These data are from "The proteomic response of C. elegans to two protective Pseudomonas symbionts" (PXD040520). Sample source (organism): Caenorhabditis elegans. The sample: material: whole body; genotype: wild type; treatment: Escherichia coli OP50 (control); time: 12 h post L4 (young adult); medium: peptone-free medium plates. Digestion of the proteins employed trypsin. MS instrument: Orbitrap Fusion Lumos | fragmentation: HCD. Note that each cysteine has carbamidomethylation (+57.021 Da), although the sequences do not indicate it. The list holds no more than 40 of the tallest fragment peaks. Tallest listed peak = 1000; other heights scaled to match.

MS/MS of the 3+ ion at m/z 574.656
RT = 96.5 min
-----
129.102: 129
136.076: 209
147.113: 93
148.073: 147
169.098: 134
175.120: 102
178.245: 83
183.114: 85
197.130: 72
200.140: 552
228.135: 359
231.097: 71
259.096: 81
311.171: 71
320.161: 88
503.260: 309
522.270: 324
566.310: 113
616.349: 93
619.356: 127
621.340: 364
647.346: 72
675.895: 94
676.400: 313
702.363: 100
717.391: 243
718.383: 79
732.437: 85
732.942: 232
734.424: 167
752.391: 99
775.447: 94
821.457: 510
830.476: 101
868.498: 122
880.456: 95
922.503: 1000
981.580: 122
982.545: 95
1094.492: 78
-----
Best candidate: EEIIVRPIAPSDLNR
Probability correct: 90%
Close rivals: none in contention
Mods: none
Share of listed intensity explained: 14%
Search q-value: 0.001
Species: Caenorhabditis elegans
Observed mass: 1720.946 Da
Marked peaks:
175.120 y1
982.545 y9
619.356 y11++
675.895 y12++
732.437 y13++
259.096 b2
717.391 b13++
566.310 b5-H2O
231.097 a2